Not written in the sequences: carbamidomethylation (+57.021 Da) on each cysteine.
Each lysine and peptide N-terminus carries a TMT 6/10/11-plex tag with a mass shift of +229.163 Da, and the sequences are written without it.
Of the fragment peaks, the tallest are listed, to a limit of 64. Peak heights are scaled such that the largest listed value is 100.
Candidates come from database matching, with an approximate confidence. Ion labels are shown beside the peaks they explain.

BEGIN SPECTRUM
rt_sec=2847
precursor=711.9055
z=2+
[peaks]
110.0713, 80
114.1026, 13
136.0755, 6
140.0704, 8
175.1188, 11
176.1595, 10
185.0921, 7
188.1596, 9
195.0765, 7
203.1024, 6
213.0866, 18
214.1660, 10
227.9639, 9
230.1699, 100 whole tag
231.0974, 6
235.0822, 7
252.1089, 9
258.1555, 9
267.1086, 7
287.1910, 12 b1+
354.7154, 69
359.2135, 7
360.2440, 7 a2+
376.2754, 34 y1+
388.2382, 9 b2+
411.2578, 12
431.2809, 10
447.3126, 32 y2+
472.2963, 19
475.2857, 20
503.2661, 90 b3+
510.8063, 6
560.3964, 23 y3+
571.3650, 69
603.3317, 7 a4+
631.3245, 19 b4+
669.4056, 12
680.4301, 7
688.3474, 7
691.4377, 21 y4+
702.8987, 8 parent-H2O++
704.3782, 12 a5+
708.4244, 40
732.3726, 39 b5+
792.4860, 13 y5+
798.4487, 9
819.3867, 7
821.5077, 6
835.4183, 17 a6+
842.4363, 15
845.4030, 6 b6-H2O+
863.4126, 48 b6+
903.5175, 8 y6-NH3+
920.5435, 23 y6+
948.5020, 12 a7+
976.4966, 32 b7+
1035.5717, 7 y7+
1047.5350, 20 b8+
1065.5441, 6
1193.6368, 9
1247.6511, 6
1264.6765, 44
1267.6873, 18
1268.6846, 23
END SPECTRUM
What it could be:
1. GTDQTMLAK [0.99]
Chemical formula: C55[13C]8H109N13[15N]2O19S
Calculated monoisotopic mass: 1421.7954 Da
Precursor error: +0.7 ppm
Cleavages seen: 8 of 8
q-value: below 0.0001
Source protein: Myosin-VIIa (ck, Q9V3Z6)
Protein positions: 513-521
Order not fixed by the main ion series: none

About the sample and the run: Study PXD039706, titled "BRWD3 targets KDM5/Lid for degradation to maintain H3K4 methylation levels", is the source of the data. Sample species: Drosophila melanogaster. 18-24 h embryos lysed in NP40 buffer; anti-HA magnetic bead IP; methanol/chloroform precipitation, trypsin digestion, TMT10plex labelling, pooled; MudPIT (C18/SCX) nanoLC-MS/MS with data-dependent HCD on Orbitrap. Sample conditions: material: embryos; time: 18-24 h after egg laying; extract: anti-HA immunoprecipitation; mixed conditions: BRWD3-HA IP and Oregon-R control IP, 3 replicates each. Proteolytic enzyme: trypsin. Instrument = Orbitrap Fusion; fragmentation = HCD.